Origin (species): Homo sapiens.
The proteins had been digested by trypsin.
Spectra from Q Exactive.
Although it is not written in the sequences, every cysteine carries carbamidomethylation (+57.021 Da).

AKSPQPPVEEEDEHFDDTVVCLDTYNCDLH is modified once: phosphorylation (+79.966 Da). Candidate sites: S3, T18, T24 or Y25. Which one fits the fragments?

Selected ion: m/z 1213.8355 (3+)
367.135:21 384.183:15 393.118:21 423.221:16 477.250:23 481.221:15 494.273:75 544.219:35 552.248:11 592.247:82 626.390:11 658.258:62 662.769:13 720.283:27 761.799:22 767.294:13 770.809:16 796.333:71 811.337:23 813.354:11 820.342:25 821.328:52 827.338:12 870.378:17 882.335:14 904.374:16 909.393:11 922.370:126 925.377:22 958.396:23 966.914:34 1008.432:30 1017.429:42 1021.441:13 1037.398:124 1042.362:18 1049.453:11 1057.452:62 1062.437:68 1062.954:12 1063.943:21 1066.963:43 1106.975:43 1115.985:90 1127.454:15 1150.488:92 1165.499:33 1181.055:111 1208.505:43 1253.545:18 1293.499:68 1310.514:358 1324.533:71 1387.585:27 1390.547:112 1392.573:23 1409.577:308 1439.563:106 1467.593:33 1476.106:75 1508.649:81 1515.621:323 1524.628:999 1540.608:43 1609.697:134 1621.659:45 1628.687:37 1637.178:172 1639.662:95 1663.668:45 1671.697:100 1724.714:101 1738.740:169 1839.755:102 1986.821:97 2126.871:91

Compatible with y25++ at 1524.628, y13 at 1609.697 and y15 at 1839.755: S3. Not compatible: T18. A modification at S3 accounts for y10 at 1310.514, y11 at 1409.577 and y25++ at 1524.628, whereas one at T24 does not. y10 at 1310.514, y11 at 1409.577 and y25++ at 1524.628 can be matched with the modification on S3, but not with it on Y25. The site is S3: AKS(ph)PQPPVEEEDEHFDDTVVCLDTYNCDLH.

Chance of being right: 99%
Fragment matches:
367.135: b3
384.183: y3
393.118: internal S(ph)PQ
423.221: internal PPVE
494.273: b5-H3PO4
544.219: y4
592.247: b5
658.258: y5
796.333: y13-H2O++
821.328: y6
827.338: b14++
904.374: y7-H2O
909.393: b16-H3PO4++
922.370: y7
958.396: b16++
966.914: b17-H3PO4++
1017.429: b18-H3PO4++
1037.398: y8
1062.437: y17++
1066.963: b19-H3PO4++
1106.975: b19-H2O++
1115.985: b19++
1150.488: y9
1165.499: b20++
1293.499: y10-NH3
1310.514: y10
1387.585: b12
1392.573: y11-NH3
1409.577: y11
1467.593: y24-NH3++
1476.106: y24++
1508.649: y12
1515.621: y25-H2O++
1524.628: y25++
1609.697: y13
1628.687: b27++
1637.178: y27++
1671.697: y28-H3PO4++
1724.714: y14
1839.755: y15
1986.821: y16